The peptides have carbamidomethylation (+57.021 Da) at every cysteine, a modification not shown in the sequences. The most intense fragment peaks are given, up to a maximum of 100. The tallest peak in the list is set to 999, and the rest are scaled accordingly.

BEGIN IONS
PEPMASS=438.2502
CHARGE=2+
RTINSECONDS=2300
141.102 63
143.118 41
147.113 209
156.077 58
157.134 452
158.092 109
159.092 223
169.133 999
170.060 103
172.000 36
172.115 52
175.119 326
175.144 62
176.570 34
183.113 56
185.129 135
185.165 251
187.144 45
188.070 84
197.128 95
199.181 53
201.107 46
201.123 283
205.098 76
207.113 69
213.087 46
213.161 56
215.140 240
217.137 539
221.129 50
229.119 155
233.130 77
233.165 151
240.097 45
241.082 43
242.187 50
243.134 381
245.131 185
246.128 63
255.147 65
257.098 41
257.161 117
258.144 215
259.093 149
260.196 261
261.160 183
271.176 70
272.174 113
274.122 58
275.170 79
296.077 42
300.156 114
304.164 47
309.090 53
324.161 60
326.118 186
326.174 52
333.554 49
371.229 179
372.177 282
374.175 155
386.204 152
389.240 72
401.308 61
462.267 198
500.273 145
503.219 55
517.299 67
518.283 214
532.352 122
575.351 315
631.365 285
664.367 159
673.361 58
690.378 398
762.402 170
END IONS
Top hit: LMIEELK
Estimated probability: 0.99
Other possibilities: none found
Modified residues: none
Formula: C39H70N8O12S
Calculated monoisotopic mass: 874.4834 Da
Mass error: +2.8 ppm
Explained intensity: 25%
Backbone bonds with an ion: 6 of 6
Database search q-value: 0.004
Measured neutral mass: 874.486 Da
Interpreted peaks: 217.137 [a(2)]; 631.365 [y(5)]; 372.177 [internal IEE]; 260.196 [y(2)]; 518.283 [y(4)]; 147.113 [y(1)]; 245.131 [b(2)]; 371.229 [y(3)-18]; 762.402 [y(6)]; 374.175 [internal MIE]; 500.273 [y(4)-18]; 389.240 [y(3)]; 503.219 [internal MIEE]; 242.187 [y(2)-18]

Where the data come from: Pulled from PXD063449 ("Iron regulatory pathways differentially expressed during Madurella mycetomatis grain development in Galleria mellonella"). The sample material stems from Madurella mycetomatis. Experimental condition: strain: MM55; material: mycelia; treatment: iron limitation; time: 7 days; medium: iron-deplete yeast nitrogen base with glucose and glutamine, pH 6.5; extract: SDS lysate, FASP tryptic digest. Proteolytic enzyme: trypsin. How were the spectra acquired? On Q Exactive, using HCD.